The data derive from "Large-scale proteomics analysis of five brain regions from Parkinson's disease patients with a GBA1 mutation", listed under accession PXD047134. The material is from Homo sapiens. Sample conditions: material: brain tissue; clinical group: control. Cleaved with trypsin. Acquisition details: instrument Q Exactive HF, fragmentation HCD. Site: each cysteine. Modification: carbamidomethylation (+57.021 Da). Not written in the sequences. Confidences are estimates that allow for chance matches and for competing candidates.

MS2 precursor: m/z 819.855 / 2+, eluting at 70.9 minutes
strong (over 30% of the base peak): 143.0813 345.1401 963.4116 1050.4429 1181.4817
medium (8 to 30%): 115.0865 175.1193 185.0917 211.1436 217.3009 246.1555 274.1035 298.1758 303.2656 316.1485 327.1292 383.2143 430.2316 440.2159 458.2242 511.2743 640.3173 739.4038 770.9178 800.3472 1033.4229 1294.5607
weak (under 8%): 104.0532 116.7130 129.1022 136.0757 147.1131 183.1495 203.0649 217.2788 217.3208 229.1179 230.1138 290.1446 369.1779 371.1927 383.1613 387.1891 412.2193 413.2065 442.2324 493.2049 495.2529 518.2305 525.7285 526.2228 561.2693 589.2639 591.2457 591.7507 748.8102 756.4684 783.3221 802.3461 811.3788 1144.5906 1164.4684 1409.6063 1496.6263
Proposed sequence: AASDLMSYCEQHAR
Estimated confidence: firm
Mods: only the fixed ones
Elemental formula: C66H103N21O24S2
Bonds covered: 12 of 13
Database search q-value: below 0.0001
Measured neutral mass: 1637.695 Da
Peaks accounted for:
| m/z | ion |
|---|---|
| 104.0532 | immonium M |
| 115.0865 | a2 |
| 136.0757 | immonium Y |
| 143.0813 | b2 |
| 175.1193 | y1 |
| 203.0649 | int. SD |
| 229.1179 | int. DL |
| 230.1138 | b3 |
| 246.1555 | y2 |
| 274.1035 | int. ASD |
| 316.1485 | int. SDL |
| 327.1292 | b4-H2O |
| 345.1401 | b4 |
| 383.2143 | y3 |
| 387.1891 | int. ASDL |
| 430.2316 | a5 |
| 440.2159 | b5-H2O |
| 458.2242 | b5 |
| 511.2743 | y4 |
| 525.7285 | y8^2+ |
| 561.2693 | a6 |
| 589.2639 | b6 |
| 591.2457 | y9^2+ |
| 591.7507 | y9^2+ isotope |
| 640.3173 | y5 |
| 748.8102 | y12^2+ |
| 783.3221 | y6-NH3 |
| 800.3472 | y6 |
| 963.4116 | y7 |
| 1033.4229 | y8-NH3 |
| 1050.4429 | y8 |
| 1181.4817 | y9 |
| 1294.5607 | y10 |
| 1409.6063 | y11 |
| 1496.6263 | y12 |